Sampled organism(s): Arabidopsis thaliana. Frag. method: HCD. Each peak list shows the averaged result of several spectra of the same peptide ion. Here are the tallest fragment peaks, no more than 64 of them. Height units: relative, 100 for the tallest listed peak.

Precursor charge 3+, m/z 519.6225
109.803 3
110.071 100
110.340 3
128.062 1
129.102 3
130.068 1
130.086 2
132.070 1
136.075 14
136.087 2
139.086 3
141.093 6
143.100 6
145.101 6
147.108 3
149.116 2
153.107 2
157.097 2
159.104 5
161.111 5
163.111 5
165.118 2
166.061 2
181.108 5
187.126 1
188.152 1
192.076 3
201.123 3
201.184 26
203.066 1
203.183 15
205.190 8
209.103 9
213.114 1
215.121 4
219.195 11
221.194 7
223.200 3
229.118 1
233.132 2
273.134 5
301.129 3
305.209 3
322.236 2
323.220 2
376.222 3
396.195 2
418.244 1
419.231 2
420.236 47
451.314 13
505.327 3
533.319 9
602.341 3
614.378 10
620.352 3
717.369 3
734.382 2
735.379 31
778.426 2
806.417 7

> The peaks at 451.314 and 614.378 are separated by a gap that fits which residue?
Spacing 163.064 -> tyrosine (Y), residue mass 163.063.

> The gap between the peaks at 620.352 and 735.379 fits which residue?
Between the peaks lies a gap of 115.027, matching aspartate (D), for which the residue mass is 115.027.

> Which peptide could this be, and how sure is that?
[iTRAQ8plex]-DISDAHYK[iTRAQ8plex]
Match confidence: 0.99

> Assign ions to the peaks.
110.071 Imm-H
136.075 Imm-Y
181.108 AH-28 internal
201.123 IS internal
203.066 SD internal
209.103 AH internal
273.134 HY-28 internal
301.129 HY internal
305.209 intact tag
376.222 y3^2
420.236 b1
451.314 y1
505.327 a2
533.319 b2
602.341 b3-18
614.378 y2
620.352 b3
717.369 b4-18
735.379 b4
778.426 a5
806.417 b5

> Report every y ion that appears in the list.
y1, y2 and y3.